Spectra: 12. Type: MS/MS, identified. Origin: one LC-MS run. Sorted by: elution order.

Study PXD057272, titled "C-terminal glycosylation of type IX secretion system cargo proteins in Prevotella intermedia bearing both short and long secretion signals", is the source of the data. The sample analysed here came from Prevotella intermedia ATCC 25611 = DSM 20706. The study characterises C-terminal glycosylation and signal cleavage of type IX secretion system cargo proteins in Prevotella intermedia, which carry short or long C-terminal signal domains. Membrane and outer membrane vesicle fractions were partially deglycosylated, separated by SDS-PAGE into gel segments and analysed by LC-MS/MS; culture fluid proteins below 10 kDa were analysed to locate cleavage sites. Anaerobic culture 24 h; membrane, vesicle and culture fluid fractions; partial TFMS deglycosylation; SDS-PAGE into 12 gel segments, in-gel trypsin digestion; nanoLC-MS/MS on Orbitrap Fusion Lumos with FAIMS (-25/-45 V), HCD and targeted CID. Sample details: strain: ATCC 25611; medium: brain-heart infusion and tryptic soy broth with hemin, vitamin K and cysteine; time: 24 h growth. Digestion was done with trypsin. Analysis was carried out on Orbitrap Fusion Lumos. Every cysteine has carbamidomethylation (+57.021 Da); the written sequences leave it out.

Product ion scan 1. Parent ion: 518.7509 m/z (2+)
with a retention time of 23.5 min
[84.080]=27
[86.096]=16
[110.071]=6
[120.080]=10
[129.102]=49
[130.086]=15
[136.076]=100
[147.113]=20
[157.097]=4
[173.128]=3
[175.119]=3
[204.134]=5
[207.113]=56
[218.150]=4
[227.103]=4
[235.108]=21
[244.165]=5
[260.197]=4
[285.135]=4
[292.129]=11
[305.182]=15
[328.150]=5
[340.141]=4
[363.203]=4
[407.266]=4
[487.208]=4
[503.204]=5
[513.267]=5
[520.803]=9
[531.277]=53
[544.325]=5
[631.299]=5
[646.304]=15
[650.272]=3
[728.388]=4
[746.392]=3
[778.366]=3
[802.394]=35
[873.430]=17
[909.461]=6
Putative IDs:
1. YAGVDPETGK (firm)
Modified residues: none
Monoisotopic mass: 1035.4873 Da
Explained intensity: 80%
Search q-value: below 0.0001
Order not fixed by the main ion series: P6-E7
Fragment matches:
imm. Y 136.076
a2 207.113
y5 531.277
y1-H2O 129.102
y8 802.394
imm. K-NH3 84.080
b2 235.108
y1 147.113
y9 873.430
y6 646.304
y3 305.182
y1-NH3 130.086
b3 292.129
y5-H2O 513.267
y2 204.134
int PET 328.150
int PE 227.103
int GV 157.097

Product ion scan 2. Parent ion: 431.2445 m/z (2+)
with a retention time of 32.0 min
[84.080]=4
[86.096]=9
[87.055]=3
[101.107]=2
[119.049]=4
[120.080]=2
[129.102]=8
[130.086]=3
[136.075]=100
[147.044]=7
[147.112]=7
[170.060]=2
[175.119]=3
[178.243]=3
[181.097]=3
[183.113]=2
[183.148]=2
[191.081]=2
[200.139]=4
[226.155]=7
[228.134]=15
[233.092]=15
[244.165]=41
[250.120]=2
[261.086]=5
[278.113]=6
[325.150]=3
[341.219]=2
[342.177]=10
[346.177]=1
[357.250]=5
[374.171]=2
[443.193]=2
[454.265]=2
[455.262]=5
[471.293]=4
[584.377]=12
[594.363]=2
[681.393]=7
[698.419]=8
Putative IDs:
1. YNLNLPK (firm)
Modified residues: none
Monoisotopic mass: 860.4756 Da
Explained intensity: 84%
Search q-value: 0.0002
Order not fixed by the main ion series: none
Fragment matches:
imm. Y 136.075
y2 244.165
int NL 228.134
y5 584.377
int NLN 342.177
imm. L/I 86.096
y6 698.419
y1-H2O 129.102
y1 147.112
y2-H2O 226.155
y6-NH3 681.393
b2 278.113
y3 357.250
b2-NH3 261.086
int NLNL 455.262
int NL-CO 200.139
y4 471.293
imm. K-NH3 84.080
y1-NH3 130.086
imm. N 87.055
y4-NH3 454.265
a2 250.120
b3-NH3 374.171
imm. K 101.107
int LNL 341.219

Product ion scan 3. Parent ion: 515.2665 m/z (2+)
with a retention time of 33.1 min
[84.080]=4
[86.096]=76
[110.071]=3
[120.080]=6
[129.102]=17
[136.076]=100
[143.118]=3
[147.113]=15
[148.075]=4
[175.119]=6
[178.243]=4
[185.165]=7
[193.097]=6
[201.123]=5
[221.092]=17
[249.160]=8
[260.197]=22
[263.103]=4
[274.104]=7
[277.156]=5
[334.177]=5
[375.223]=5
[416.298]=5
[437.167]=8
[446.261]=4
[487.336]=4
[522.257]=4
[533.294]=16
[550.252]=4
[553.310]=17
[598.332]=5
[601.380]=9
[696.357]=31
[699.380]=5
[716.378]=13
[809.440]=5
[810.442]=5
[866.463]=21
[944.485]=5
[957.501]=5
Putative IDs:
1. YGIYSADLK (firm)
Modified residues: none
Monoisotopic mass: 1028.5179 Da
Explained intensity: 75%
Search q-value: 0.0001
Organism: Prevotella intermedia
Order not fixed by the main ion series: none
Fragment matches:
imm. Y 136.076
imm. L/I 86.096
y6 696.357
y2 260.197
y8 866.463
y1-H2O 129.102
b2 221.092
y5 533.294
y1 147.113
int IY-CO 249.160
int YSAD 437.167
int SAD 274.104
a2 193.097
y3 375.223
y7 809.440
int IY 277.156
b3 334.177
y4 446.261
imm. K-NH3 84.080

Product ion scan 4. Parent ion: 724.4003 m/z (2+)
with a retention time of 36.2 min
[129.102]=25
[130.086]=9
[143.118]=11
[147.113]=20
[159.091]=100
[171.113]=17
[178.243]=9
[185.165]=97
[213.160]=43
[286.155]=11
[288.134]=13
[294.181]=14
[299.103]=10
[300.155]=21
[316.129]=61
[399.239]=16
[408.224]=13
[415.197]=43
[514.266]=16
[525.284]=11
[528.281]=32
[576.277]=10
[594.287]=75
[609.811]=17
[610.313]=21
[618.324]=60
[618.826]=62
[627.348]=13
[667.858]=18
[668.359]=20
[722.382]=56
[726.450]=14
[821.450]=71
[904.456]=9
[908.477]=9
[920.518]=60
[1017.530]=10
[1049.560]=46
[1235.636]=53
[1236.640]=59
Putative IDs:
1. IVWEVVKGENFK (firm)
Modified residues: none
Monoisotopic mass: 1446.7871 Da
Explained intensity: 91%
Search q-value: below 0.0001
Order not fixed by the main ion series: G8-E9
Fragment matches:
imm. W 159.091
a2 185.165
y5 594.287
y7 821.450
y10++ M+1 618.826
int WE 316.129
y10++ 618.324
y8 920.518
y10 M+1 1236.640
y6 722.382
y10 1235.636
y9 1049.560
b2 213.160
int VWE 415.197
b4 528.281
y1-H2O 129.102
y10-NH3++ M+1 610.313
y1 147.113
y11++ M+1 668.359
y11++ 667.858
y10-NH3++ 609.811
b3 399.239
int VWEV 514.266
y2 294.181
y3 408.224
b5 627.348
int WE-CO 288.134
y9++ 525.284
int VW 286.155
y5-H2O 576.277
y1-NH3 130.086

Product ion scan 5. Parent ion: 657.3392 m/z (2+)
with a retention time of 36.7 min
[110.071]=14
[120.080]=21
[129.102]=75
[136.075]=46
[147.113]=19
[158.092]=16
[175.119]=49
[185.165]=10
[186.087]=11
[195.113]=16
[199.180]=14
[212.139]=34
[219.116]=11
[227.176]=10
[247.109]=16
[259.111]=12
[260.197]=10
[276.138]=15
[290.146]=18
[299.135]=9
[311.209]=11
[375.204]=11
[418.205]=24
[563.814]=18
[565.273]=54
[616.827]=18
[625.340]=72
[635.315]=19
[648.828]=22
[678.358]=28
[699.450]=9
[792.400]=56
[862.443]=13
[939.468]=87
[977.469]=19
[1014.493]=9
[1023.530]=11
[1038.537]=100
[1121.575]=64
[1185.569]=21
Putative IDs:
1. KM[Oxidation]VFNIFGADR (firm)
Modified residues: oxidation on M2
Monoisotopic mass: 1312.6598 Da
Explained intensity: 68%
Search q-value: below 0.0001
Order not fixed by the main ion series: G8-A9
Fragment matches:
y9 1038.537
y8 939.468
precursor-CH4SO++ 625.340
y10-CH4SO 1121.575
y7 792.400
y5 565.273
y1 175.119
b2-CH4SO 212.139
y6 678.358
y4 418.205
precursor-NH3++ 648.828
imm. F 120.080
y10 1185.569
y2 290.146
int M[Oxidation]V 247.109
y1-NH3 158.092
b2 276.138
b2-NH3 259.111
b3 375.204
b3-CH4SO 311.209
int M[Oxidation]V-CO 219.116

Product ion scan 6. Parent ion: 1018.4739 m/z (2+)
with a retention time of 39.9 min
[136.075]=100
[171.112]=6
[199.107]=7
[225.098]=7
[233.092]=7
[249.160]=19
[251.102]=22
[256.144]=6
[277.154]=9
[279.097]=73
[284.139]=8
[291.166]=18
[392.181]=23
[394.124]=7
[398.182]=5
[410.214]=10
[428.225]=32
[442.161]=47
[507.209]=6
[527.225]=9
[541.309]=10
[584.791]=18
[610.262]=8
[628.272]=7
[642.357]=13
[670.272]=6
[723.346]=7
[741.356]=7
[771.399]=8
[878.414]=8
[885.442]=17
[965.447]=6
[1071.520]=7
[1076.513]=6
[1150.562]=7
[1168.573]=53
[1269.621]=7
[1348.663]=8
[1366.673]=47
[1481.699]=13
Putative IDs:
1. YDYIDPTPWNETIHSGK (firm)
Modified residues: none
Monoisotopic mass: 2034.9323 Da
Explained intensity: 93%
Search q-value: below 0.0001
Order not fixed by the main ion series: Y1-D2, S15-K17
Fragment matches:
imm. Y 136.075
b2 279.097
y10 1168.573
b3 442.161
y12 1366.673
y4 428.225
int DYI 392.181
a2 251.102
int YI-CO 249.160
y10++ 584.791
y3 291.166
y8 885.442
y13 1481.699
y6 642.357
y5 541.309
y4-H2O 410.214
int PWNE 527.225
int YI 277.154
y12-H2O 1348.663
y7 771.399
int PW 284.139
y10-H2O 1150.562
int PWNET 628.272
y9 1071.520
int PT 199.107
int HS 225.098
y13++ 741.356
y11 1269.621
int DYID 507.209
int PT-CO 171.112
b5 670.272
int PW-CO 256.144
int PWN 398.182

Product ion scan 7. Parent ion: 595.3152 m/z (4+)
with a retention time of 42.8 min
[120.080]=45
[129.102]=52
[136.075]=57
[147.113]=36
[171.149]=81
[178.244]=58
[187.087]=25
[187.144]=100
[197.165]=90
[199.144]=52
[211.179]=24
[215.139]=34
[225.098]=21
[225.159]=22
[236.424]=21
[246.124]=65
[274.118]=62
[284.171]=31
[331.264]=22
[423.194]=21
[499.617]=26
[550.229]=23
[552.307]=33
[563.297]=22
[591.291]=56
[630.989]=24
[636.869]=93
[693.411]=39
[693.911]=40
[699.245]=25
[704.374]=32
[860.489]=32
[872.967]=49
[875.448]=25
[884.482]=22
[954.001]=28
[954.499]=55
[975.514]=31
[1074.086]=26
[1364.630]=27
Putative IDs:
1. VVSWYDNEIGYSHKVVELIK (good)
Modified residues: none
Monoisotopic mass: 2377.2318 Da
Explained intensity: 39%
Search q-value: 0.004
Order not fixed by the main ion series: S3-W4, Y5-E8, G10-E17
Fragment matches:
y3++ 187.144
y11++ 636.869
a2 171.149
imm. Y 136.075
y16++ M+1 954.499
y1-H2O 129.102
b2 199.144
y12++ M+1 693.911
y12++ 693.411
y1 147.113
y16++ 954.001

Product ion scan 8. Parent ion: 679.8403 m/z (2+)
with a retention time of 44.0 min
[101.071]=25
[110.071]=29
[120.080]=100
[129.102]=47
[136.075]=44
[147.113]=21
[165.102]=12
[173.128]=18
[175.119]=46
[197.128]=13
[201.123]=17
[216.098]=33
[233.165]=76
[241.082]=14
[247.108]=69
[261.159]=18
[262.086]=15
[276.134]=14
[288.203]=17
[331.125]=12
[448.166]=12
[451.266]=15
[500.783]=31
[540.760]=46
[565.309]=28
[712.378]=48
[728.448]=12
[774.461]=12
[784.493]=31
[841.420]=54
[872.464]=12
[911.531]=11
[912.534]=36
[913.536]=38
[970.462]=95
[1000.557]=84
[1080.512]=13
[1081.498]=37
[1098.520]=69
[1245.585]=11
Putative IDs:
1. LFQEEFNYLR (firm)
Modified residues: none
Monoisotopic mass: 1357.6667 Da
Explained intensity: 57%
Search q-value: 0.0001
Order not fixed by the main ion series: none
Fragment matches:
imm. F 120.080
y7 970.462
a2 233.165
y8 1098.520
y6 841.420
y5 712.378
y1 175.119
y8-H2O++ 540.760
imm. Y 136.075
y8-NH3 1081.498
y4 565.309
imm. Q 101.071
b2 261.159
y2 288.203
y3 451.266
int FQ 276.134
y8-H2O 1080.512
y9 1245.585

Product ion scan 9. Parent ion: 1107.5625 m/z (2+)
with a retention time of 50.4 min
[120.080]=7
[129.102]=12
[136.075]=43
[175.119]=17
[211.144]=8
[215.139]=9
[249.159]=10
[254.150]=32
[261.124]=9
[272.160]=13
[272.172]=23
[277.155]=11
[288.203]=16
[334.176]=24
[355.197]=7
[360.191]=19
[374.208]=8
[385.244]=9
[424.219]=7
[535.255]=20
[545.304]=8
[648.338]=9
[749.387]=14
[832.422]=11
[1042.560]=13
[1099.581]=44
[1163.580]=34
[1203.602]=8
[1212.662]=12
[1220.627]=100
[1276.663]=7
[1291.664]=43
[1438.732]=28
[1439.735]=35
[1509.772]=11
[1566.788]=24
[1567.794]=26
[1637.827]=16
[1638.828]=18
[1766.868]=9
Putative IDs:
1. ASIITSSDYIGPIM[Oxidation]TLCLDK (good)
Modified residues: oxidation on M14
Monoisotopic mass: 2213.0960 Da
Explained intensity: 40%
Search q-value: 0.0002
Organism: Prevotella intermedia
Order not fixed by the main ion series: A1-I3, T5-D8, G11-M14, C17-K20
Fragment matches:
y10-CH4SO 1099.581
imm. Y 136.075
y12 1439.735
y10 1163.580
b3-H2O 254.150
y4 535.255
y6 749.387
y9-CH4SO 1042.560
b3 272.160
y11-CH4SO 1212.662
y1-H2O 129.102
y7-CH4SO 832.422
b4 385.244
y5 648.338
y11 1276.663
Apparently also in the isolation window: GIYLEAGAFAPGSYASLQEIR (2+, m/z 1107.06): y1 175.119, y2 288.203, b3 334.176, y4 545.304, y11 1220.627, y12 1291.664, y13 1438.732, y14 1509.772, y15 1566.788, y16 1637.827, y17 1766.868

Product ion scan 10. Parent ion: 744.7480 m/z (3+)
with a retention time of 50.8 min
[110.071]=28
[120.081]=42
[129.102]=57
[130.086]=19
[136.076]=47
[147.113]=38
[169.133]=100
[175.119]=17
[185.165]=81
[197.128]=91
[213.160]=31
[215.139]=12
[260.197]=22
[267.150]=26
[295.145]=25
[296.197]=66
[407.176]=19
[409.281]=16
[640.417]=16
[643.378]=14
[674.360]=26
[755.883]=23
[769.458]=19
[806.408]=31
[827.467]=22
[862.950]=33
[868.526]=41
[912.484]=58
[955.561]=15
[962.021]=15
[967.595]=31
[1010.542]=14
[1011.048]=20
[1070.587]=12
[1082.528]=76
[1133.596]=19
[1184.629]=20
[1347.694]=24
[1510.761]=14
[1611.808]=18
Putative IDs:
1. VLPVVITYYNDKSFSFVIK (firm)
Modified residues: none
Monoisotopic mass: 2231.2242 Da
Explained intensity: 72%
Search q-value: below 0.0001
Organism: Prevotella intermedia
Order not fixed by the main ion series: V1-L2, S13-V17
Fragment matches:
int PV-CO 169.133
int PV 197.128
a2 185.165
int PVV 296.197
y15++ 912.484
y1-H2O 129.102
imm. Y 136.076
imm. F 120.081
y1 147.113
y14++ 862.950
y13++ 806.408
b2 213.160
y11 1347.694
y12++ 755.883
y7 827.467
y2 260.197
y10 1184.629
y17++ M+1 1011.048
y1-NH3 130.086
y13 1611.808
b4 409.281
y8 955.561
y16++ 962.021
y17++ 1010.542
y12 1510.761
int IT 215.139
y9 1070.587

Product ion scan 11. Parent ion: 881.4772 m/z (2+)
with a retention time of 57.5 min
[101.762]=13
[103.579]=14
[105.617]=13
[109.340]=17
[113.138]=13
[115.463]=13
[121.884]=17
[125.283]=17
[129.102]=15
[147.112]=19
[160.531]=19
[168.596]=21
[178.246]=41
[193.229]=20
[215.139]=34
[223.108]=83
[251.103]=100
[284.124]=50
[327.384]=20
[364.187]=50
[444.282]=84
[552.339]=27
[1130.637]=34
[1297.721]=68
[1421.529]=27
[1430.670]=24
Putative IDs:
1. SYLTPADIACLLPSLK (good)
Modified residues: only the fixed ones
Monoisotopic mass: 1760.9383 Da
Explained intensity: 59%
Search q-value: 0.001
Order not fixed by the main ion series: S1-Y2, P5-L12, P13-L15
Fragment matches:
b2 251.103
y4 444.282
a2 223.108
y12 1297.721
b3 364.187
int PAD 284.124
int LT 215.139
y1 147.112
y1-H2O 129.102

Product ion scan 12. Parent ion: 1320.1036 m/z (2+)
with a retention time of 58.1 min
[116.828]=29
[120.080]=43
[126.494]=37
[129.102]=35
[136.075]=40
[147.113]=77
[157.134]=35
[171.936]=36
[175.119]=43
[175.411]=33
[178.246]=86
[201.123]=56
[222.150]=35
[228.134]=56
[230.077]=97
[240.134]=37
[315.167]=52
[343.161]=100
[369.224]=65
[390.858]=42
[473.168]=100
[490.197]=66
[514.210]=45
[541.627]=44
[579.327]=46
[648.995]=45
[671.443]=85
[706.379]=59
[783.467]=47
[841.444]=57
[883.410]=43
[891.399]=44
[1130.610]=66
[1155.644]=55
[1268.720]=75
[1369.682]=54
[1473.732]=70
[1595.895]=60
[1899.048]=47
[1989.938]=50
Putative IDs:
1. DNIM[Oxidation]MVEGEMDEVSEQDLINALK (good)
Modified residues: oxidation on M4
Monoisotopic mass: 2638.1812 Da
Explained intensity: 34%
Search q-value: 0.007
Organism: Prevotella intermedia
Order not fixed by the main ion series: D1-N2, M5-M10, D11-V13, S14-D17, L18-L22
Fragment matches:
b4-NH3 473.168
b3 343.161
b2 230.077
y6 671.443
y1 147.113
y13 1473.732
y10 1130.610
b4 490.197
a3 315.167
y1-H2O 129.102